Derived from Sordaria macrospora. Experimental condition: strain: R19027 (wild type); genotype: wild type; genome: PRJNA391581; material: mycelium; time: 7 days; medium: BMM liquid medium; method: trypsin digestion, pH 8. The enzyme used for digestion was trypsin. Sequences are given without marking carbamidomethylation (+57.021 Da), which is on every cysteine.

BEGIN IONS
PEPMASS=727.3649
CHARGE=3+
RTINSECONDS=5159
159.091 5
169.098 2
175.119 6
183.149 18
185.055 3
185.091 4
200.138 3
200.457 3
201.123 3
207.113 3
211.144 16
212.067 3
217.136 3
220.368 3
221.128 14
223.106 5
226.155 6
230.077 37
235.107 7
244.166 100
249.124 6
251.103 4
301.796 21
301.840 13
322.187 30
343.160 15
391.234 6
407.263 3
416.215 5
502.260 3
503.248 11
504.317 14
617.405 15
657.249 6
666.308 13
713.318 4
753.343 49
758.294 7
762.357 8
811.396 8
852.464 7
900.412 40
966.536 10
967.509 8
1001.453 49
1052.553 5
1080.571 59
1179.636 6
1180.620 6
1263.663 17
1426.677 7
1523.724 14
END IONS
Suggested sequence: LPPPVLSFDNVTFSYSGDPK, probability 90%
Theoretical neutral mass: 2179.0837 Da; Explained intensity: 72%; Cleavages seen: 12 of 19; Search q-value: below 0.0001; Source protein: ABC transporter domain-containing protein (SMACR_05099, A0A8S8ZWU8); Location: 387-406; Species: Sordaria macrospora; Observed mass: 2179.073 Da; Order not shown by the fragments: L1-P2, P3-V5, S7-D9, G17-D18, P19-K20
Assigned peaks:
| m/z | ion |
|---|---|
| 183.149 | a2 |
| 201.123 | int LS |
| 207.113 | int SF-28 |
| 211.144 | b2 |
| 221.128 | int TF-28 |
| 223.106 | int SY-28 |
| 226.155 | y2-18 |
| 230.077 | int DN |
| 235.107 | int SF |
| 244.166 | y2 |
| 249.124 | int TF |
| 251.103 | int SY |
| 391.234 | int PPPV |
| 407.263 | int PPVL |
| 416.215 | y4 |
| 503.248 | y5 |
| 504.317 | b5 |
| 617.405 | b6 |
| 666.308 | y6 |
| 753.343 | y7 |
| 900.412 | y8 |
| 966.536 | b9 |
| 1001.453 | y9 |
| 1080.571 | b10 |
| 1179.636 | b11 |
| 1263.663 | b12-17 |